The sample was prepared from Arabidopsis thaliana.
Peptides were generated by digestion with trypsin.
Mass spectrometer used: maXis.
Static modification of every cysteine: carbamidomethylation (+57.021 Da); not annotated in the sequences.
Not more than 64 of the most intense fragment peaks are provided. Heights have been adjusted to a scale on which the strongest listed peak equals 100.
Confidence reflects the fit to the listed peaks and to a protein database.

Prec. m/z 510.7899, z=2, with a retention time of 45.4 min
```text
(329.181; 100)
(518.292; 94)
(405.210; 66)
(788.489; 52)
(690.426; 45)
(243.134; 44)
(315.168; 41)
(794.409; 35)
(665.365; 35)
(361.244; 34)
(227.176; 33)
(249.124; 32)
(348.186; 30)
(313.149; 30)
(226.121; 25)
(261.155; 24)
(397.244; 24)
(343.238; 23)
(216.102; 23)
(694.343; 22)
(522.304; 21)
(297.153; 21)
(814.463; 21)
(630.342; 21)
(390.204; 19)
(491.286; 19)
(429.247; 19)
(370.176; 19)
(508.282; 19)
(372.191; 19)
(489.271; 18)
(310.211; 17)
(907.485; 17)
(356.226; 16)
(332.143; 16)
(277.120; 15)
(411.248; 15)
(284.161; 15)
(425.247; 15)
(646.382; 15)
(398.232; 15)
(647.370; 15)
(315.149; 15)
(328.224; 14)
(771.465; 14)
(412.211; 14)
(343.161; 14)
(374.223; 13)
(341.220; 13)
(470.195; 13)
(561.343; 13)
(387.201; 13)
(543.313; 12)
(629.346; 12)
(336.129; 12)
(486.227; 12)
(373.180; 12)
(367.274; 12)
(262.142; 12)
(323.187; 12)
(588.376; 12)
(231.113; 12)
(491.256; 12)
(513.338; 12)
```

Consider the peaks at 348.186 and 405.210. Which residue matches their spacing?
Difference 57.024, in line with glycine (G) (residue mass 57.021).

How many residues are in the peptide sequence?
Its length is 9 residues.

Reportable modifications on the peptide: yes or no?
No reportable modification.

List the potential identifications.
ILEFLGSNK [high, 99%]

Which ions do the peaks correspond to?
227.176 → b2
261.155 → y2
328.224 → a3
348.186 → y3
372.191 → internal-LEF-H2O
387.201 → y4-H2O
390.204 → internal-LEF
405.210 → y4
518.292 → y5
665.365 → y6
794.409 → y7
907.485 → y8

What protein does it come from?
Protein disulfide isomerase-like 1-5 (PDIL1-5, A3KPF5), residues 279 to 287 (shared; other genes: 4).

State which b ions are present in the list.
b2.

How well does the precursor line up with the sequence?
The calculated value is m/z 510.7898, and the resulting error is +0.1 ppm.